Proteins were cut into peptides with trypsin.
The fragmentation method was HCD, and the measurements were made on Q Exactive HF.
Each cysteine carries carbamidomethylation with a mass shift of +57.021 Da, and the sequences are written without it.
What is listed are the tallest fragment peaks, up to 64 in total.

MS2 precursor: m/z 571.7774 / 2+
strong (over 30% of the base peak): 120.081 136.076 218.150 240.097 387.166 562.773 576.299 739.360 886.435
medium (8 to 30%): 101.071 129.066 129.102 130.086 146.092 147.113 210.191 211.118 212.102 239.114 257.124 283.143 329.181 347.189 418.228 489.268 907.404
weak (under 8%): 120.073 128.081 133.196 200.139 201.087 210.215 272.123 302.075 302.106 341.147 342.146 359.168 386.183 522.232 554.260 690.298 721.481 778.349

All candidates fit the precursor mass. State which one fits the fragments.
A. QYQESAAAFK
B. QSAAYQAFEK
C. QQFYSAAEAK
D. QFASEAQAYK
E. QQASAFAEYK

Option C. Matches (b and y ions) = 2 for A, 1 for B, 9 for C, 1 for D and 3 for E.

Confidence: 0.99
Peak labels:
* 147.113 = y1
* 218.150 = y2
* 347.189 = y3
* 418.228 = y4
* 489.268 = y5
* 576.299 = y6
* 739.360 = y7
* 886.435 = y8
* 257.124 = b2
* 129.102 = y1-H2O
* 130.086 = y1-NH3
* 200.139 = y2-H2O
* 329.181 = y3-H2O
* 239.114 = b2-H2O
* 240.097 = b2-NH3
* 386.183 = b3-H2O
* 387.166 = b3-NH3
* 778.349 = b7-H2O
* 907.404 = b8-H2O
* 101.071 = a1
* 562.773 = p-H2O²⁺
* 201.087 = int AE
* 272.123 = int AAE
* 120.081 = Imm-F
* 136.076 = Imm-Y